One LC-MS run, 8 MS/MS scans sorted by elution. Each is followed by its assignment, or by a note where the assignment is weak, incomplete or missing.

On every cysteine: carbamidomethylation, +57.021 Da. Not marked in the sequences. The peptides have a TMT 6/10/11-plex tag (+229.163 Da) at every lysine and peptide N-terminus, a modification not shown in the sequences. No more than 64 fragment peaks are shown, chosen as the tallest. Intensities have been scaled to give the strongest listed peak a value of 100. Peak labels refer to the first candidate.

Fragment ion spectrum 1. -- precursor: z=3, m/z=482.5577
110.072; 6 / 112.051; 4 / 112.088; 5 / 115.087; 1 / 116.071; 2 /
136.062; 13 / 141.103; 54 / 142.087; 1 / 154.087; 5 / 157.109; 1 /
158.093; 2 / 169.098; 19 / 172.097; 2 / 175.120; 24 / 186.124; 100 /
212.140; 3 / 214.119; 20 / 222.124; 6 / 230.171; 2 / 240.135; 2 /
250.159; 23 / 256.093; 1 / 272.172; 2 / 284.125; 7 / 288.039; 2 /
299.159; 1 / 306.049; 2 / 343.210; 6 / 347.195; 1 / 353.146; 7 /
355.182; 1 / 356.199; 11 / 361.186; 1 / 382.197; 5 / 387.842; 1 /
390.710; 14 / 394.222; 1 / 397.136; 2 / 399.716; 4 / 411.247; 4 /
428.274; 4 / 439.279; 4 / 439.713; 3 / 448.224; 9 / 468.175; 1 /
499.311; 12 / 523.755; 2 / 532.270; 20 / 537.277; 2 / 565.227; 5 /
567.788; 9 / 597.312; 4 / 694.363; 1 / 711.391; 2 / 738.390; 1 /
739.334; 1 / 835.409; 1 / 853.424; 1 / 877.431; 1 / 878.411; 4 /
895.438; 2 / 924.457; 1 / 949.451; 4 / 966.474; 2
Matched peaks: imm R-NH3 = 112.088, y1-H2O = 157.109, y1-NH3 = 158.093, y1 = 175.120, cleaved tag = 230.171, y4 2+ = 250.159, y2 = 272.172, y3-NH3 = 411.247, y3 = 428.274, y4 = 499.311
Shortlist:
1) GTS(+79.97)GPGT(+79.97)ARPR [0.40]
2) GT(+79.97)SGPGT(+79.97)ARPR [0.30]
3) GT(+79.97)S(+79.97)GPGTARPR [0.15]
Localization is not certain.

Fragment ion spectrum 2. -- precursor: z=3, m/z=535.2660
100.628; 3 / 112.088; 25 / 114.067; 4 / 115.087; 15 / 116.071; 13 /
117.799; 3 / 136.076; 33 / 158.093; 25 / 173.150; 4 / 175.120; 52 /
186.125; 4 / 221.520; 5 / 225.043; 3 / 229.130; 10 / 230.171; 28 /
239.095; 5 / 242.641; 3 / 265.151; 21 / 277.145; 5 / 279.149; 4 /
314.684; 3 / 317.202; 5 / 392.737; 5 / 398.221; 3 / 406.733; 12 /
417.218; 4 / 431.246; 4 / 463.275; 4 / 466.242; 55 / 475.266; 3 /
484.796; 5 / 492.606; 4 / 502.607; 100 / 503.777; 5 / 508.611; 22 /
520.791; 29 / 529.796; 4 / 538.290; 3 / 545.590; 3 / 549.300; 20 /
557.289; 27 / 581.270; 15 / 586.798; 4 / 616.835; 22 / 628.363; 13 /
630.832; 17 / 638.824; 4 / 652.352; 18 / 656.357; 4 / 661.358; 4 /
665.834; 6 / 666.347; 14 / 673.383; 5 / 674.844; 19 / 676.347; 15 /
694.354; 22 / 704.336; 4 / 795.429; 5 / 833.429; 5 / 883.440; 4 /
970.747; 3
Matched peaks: imm R-NH3 = 112.088, imm Y = 136.076, y1-NH3 = 158.093, y1 = 175.120, y2-NH3 = 229.130, cleaved tag = 230.171, b1 = 317.202, b6-H3PO4 2+ = 406.733, y7-NH3 2+ = 417.218, b2 = 431.246, b7-H3PO4 2+ = 463.275, y4 = 466.242, y8 2+ = 475.266, parent-H3PO4 3+ = 502.607, y9 2+ = 503.777, b8-H3PO4 2+ = 520.791, y10-H3PO4 2+ = 538.290, b9-H3PO4 2+ = 549.300, b4-H3PO4 = 557.289, y5 = 581.270, b10-H3PO4 2+ = 630.832, b5-H3PO4 = 656.357, b11-H3PO4 2+ = 666.347, y6-H2O = 676.347, y6 = 694.354, y7-NH3 = 833.429
Shortlist:
1) SNS(+79.97)GVRLDGYAR [0.99]
Molecular formula: C61[13C]4H108N20[15N]O24P

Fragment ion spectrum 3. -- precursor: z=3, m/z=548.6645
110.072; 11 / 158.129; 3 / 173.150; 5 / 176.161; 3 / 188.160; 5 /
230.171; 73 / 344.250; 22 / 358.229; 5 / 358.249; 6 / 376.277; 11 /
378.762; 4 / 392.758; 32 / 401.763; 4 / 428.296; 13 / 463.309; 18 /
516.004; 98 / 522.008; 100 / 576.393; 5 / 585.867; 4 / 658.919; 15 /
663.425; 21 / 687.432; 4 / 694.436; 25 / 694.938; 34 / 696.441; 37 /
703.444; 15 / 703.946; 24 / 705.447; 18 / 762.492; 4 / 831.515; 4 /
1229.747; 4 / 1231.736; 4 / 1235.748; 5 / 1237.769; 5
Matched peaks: cleaved tag = 230.171, b1 = 358.229, b2 2+ = 358.249, y1 = 376.277, b3-H3PO4 2+ = 392.758, y2 = 463.309, parent-H3PO4 3+ = 516.004, y3 = 576.393, b7-H3PO4 2+ = 585.867, y4 = 663.425, y5 = 762.492, y6-H3PO4 = 831.515
Shortlist:
1) QKS(+79.97)VSLSK [0.98]
Molecular formula: C61[13C]12H130N14[15N]3O22P

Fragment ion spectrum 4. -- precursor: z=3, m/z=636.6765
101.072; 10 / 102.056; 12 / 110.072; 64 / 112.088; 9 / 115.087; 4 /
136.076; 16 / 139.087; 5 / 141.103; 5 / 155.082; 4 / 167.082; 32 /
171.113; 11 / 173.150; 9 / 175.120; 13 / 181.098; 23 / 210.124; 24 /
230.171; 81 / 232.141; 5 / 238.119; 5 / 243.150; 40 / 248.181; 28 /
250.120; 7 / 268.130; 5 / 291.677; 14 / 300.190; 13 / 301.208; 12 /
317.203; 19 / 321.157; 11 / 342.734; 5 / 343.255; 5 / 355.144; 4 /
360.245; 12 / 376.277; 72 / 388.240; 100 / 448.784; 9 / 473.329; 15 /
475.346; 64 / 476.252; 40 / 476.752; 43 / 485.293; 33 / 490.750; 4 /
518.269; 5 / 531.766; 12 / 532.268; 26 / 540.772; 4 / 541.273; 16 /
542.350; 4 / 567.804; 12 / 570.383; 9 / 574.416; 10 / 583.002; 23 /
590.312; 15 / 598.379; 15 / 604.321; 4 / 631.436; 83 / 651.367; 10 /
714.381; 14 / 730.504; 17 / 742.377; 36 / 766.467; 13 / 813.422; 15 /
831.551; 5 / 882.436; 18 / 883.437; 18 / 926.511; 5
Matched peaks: cleaved tag = 230.171, b1 = 317.203, int(PPC) = 355.144, a2 = 360.245, y1 = 376.277, b2 = 388.240, y2 = 475.346, b3 = 485.293, y3 = 574.416, y4 = 631.436, a5 = 714.381, y5 = 730.504, b5 = 742.377, b6 = 813.422, y6 = 831.551, b7-H3PO4 = 882.436, b7-H3PO4 iso1 = 883.437
Shortlist:
1) SAPPCAS(+79.97)PTVGVVK [0.99]
Molecular formula: C75[13C]8H141N18[15N]2O26PS

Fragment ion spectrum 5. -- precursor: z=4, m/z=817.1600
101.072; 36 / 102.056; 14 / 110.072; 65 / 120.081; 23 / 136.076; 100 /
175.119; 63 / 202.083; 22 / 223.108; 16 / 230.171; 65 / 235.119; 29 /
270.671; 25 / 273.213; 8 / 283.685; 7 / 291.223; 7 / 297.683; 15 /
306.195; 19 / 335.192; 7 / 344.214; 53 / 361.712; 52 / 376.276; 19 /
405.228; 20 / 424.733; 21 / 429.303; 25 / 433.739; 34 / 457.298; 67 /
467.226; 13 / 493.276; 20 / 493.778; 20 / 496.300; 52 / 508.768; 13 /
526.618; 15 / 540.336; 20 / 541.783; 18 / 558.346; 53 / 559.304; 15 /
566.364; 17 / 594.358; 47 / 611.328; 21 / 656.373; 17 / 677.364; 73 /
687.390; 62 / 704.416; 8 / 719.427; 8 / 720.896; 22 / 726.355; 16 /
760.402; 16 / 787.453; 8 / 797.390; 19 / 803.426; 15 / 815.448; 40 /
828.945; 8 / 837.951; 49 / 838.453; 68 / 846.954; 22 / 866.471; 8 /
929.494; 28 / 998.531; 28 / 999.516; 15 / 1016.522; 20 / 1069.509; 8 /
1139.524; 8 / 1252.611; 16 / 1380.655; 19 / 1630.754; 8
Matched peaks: imm Q = 101.072, imm E = 102.056, imm H = 110.072, imm Y = 136.076, y1 = 175.119, int(NS) = 202.083, cleaved tag = 230.171, int(PH) = 235.119, b1 = 344.214, a2 = 429.303, b2 = 457.298, y3 = 467.226, b3-H2O = 540.336, b3 = 558.346, y9-H3PO4 2+ = 656.373, y5 = 677.364, b4 = 687.390, y10-H3PO4 2+ = 720.896, y6-H3PO4 = 760.402, a5 = 787.453, b17 3+ = 803.426, b5 = 815.448, y12-H3PO4 2+ = 837.951, y12-H3PO4 2+ iso1 = 838.453, b6 = 929.494, b7 = 1016.522, b10 = 1380.655
Shortlist:
1) NLTEQNSYSNIPHEGKHT(+79.97)PLYER [0.99]
Molecular formula: C134[13C]8H220N37[15N]2O47P

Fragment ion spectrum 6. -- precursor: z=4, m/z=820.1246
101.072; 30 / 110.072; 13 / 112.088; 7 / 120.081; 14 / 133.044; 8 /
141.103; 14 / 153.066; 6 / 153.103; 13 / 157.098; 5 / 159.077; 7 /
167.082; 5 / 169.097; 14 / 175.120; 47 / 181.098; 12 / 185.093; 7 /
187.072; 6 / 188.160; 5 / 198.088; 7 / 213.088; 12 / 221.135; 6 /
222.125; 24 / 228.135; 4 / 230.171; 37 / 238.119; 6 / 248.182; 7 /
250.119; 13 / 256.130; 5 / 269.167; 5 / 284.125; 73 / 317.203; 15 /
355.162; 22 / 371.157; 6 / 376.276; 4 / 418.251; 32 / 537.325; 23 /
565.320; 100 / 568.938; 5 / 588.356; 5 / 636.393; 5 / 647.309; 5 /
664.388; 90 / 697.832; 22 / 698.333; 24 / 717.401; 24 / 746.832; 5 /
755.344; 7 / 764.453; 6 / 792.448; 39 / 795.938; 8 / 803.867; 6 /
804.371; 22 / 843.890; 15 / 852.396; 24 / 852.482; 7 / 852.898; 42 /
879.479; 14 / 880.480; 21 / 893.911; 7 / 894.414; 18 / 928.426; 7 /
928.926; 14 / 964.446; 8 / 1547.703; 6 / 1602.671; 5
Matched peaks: imm Q = 101.072, imm R-NH3 = 112.088, imm F = 120.081, imm C(cam) = 133.044, int(PA-CO) = 141.103, int(SP-CO) = 157.098, int(SA) = 159.077, int(SP-H2O) = 167.082, int(PA) = 169.097, y1 = 175.120, int(SP) = 185.093, int(AD) = 187.072, int(PD) = 213.088, int(VQ) = 228.135, cleaved tag = 230.171, int(SPA-H2O) = 238.119, int(SPA) = 256.130, int(PAD) = 284.125, b1 = 317.203, int(PADA) = 355.162, int(SPAD) = 371.157, b2 = 418.251, a3 = 537.325, b3 = 565.320, y5 = 588.356, a4 = 636.393, y12 2+ = 647.309, b4 = 664.388, y13 2+ = 697.832, y13 2+ iso1 = 698.333, y6 = 717.401, y14-NH3 2+ = 746.832, y14 2+ = 755.344, a5 = 764.453, b5 = 792.448, y15 2+ = 803.867, y16-NH3 2+ = 843.890, y16 2+ = 852.396, y16 2+ iso1 = 852.898, b6 = 879.479, y17-H3PO4 2+ = 893.911
Shortlist:
1) STFVQSPADACT(+79.97)PPDTSSASEDEGSLRR [0.95]
Molecular formula: C128[13C]4H211N37[15N]O55PS

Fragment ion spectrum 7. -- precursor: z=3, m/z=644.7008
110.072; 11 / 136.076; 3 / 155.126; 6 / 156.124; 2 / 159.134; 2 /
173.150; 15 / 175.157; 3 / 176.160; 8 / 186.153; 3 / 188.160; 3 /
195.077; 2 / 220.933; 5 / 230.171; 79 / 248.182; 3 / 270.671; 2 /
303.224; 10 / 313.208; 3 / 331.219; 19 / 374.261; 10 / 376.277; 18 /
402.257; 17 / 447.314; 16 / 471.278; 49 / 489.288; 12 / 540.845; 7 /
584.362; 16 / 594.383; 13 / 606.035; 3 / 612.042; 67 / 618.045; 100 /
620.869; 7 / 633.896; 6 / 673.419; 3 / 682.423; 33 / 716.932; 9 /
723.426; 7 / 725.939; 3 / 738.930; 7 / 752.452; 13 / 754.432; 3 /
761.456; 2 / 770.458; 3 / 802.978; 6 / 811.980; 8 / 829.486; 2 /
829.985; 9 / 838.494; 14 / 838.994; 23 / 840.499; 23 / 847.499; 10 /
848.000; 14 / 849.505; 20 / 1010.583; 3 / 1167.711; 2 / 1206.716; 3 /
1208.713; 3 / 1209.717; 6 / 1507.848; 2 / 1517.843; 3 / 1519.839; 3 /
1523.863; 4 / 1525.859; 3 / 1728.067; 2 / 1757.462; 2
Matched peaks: cleaved tag = 230.171, a1 = 303.224, b1 = 331.219, a2 = 374.261, y1 = 376.277, b2 = 402.257, y2 = 447.314, b3-H3PO4 = 471.278, y5 2+ = 540.845, y6 2+ = 584.362, y3 = 594.383, parent-H3PO4 3+ = 612.042, b8-H3PO4 2+ = 620.869, y7 2+ = 633.896, y8-H2O 2+ = 673.419, y8 2+ = 682.423, y9-H3PO4 2+ = 716.932, y4 = 723.426, y10-H3PO4 2+ = 752.452, b6-H3PO4 = 754.432, y6 = 1167.711
Shortlist:
1) TAS(+79.97)PVSKEFAK [0.99]
Molecular formula: C76[13C]12H146N16[15N]3O26P

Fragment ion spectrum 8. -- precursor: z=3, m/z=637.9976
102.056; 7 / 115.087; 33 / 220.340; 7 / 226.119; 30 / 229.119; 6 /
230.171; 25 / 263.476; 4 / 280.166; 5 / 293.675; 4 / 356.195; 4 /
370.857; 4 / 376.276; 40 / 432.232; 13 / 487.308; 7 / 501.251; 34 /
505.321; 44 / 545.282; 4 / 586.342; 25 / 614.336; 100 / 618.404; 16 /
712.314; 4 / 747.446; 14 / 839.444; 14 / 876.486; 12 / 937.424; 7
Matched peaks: imm E = 102.056, int(PQ) = 226.119, int(VE) = 229.119, cleaved tag = 230.171, y1 = 376.276, b2 = 432.232, y2-H2O = 487.308, b3-H3PO4 = 501.251, y2 = 505.321, b4-H3PO4 = 614.336, y3 = 618.404, b4 = 712.314, y4 = 747.446, b6-H3PO4 = 839.444, y5 = 876.486, b6 = 937.424
Shortlist:
1) SDS(+79.97)LPQVEELEK [0.98]
Molecular formula: C74[13C]8H137N16[15N]2O31P

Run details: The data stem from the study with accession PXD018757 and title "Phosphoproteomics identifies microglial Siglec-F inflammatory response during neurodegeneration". Species: Mus musculus. Sample conditions: method: TMT labelled, phosphopeptide enrichment, LC-MS/MS. The protease used was trypsin. For these spectra the fragmentation method was HCD.